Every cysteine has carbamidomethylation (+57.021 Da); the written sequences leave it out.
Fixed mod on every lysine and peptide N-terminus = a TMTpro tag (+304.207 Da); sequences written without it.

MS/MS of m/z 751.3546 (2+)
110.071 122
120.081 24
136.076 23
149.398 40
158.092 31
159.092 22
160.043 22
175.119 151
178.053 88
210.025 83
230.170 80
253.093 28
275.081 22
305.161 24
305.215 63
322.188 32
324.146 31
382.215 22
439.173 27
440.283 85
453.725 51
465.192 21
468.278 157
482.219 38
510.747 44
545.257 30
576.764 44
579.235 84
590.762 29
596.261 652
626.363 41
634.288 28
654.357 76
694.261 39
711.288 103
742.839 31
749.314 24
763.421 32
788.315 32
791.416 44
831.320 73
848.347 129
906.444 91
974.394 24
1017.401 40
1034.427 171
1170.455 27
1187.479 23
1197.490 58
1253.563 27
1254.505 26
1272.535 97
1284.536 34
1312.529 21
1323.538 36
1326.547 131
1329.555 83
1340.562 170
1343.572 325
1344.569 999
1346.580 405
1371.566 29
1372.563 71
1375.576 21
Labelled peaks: 110.07 is imm. H, 120.08 is imm. F, 136.08 is imm. Y, 158.09 is y1-NH3, 159.09 is imm. W, 175.12 is y1, 253.09 is int. HD, 275.08 is int. NC, 305.16 is y2-NH3, 305.22 is cleaved tag, 322.19 is y2, 324.15 is int. WH, 439.17 is int. WHD, 440.28 is a1, 453.73 is b4^2, 465.19 is y3-NH3, 468.28 is b1, 482.22 is y3, 510.75 is b5^2, 579.24 is y4-NH3, 590.76 is b6^2, 596.26 is y4, 626.36 is a2, 654.36 is b2, 694.26 is y5-NH3, 711.29 is y5, 742.84 is parent-NH3^2, 763.42 is a3, 791.42 is b3, 831.32 is y6-NH3, 848.35 is y6, 906.44 is b4, 1017.40 is y7-NH3, 1034.43 is y7
Suggested sequence: YWHDNCFR, very strong
Modified residues: only the fixed ones
Formula: C62[13C]7H93N17[15N]2O17S
Calculated monoisotopic mass: 1500.6893 Da
Precursor mass error: +3.6 ppm
Matched intensity: 46%
Observed mass: 1500.695 Da
Residues the ladder does not order: none

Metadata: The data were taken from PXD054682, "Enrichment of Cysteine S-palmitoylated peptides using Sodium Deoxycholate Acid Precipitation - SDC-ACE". Species in the dataset: Acyrthosiphon pisum and Mus musculus. The peptides come from proteins digested with trypsin. Fragmentation was done with HCD.